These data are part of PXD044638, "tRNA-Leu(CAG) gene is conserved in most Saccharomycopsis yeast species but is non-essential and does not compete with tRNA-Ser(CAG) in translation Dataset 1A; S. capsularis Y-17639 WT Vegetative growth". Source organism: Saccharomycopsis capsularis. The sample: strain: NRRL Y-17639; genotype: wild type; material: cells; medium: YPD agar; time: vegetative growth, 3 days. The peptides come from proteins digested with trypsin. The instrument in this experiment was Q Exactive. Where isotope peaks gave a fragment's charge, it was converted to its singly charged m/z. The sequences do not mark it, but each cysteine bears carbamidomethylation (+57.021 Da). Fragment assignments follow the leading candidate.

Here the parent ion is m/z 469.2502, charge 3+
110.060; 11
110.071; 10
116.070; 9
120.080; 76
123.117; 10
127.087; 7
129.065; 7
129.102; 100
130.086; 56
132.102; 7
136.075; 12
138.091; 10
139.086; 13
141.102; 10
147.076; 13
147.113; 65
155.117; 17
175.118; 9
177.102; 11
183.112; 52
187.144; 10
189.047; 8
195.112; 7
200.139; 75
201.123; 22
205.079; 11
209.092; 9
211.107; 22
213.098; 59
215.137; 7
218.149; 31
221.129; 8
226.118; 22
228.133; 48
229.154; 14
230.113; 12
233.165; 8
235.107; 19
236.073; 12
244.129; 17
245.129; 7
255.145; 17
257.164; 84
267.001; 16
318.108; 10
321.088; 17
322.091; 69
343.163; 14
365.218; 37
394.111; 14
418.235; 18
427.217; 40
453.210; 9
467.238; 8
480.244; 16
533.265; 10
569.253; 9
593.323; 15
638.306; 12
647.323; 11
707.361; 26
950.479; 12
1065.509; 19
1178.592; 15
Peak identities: y1 +K (147.11); y2 +A (218.15); y3 +F (365.22); y3 2+ (183.11); y4 +D (480.24); y5 +L (593.32); y6 +N (707.36); y7 2+ +K (418.24); y8 +D (950.48); y9 +D (1065.51); y9 2+ (533.27); y10 +L (1178.59); b2 +IN (228.13); y1-H2O (129.10); y1-NH3 (130.09); y2-NH3 (201.12); y8-NH3 2+ (467.24); y11-NH3 2+ (638.31); b2-NH3 (211.11); a2 (200.14); internal DK (244.13); Imm-F (120.08)
Proposed sequence: INLDDKNLDFAK
Match confidence: 0.99
Runners-up: none found
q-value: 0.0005; Neutral mass: 1404.729 Da; Stretches of unproven order: I1-N2